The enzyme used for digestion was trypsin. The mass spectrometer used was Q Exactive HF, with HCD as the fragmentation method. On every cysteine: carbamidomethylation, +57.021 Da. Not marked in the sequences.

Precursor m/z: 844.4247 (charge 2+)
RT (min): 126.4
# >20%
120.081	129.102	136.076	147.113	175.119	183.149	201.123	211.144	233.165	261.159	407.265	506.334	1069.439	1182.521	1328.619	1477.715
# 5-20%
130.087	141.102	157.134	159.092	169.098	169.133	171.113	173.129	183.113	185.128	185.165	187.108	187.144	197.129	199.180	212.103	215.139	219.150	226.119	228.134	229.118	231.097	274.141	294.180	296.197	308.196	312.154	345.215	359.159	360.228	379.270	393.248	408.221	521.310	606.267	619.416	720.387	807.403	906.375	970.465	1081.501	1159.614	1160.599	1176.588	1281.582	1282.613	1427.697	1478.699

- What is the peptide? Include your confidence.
  FIVTEQYGNDLFNK
Conf.: very strong, 99%

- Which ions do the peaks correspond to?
  120.081 Imm-F, 129.102 y1-H2O, 130.087 y1-NH3, 136.076 Imm-Y, 147.113 y1, 233.165 a2, 261.159 b2, 359.159 internal TEQ, 360.228 b3, 408.221 y3, 521.310 y4, 807.403 y7, 970.465 y8, 1081.501 y9-NH3, 1328.619 y11, 1427.697 b12

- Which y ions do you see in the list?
  y1, y3, y4, y7, y8 and y11.

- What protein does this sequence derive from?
  Beta-1,4-N-acetylgalactosaminyltransferase (CELE_W02B12.11, G5EGS9, Caenorhabditis elegans), residues 194 to 207.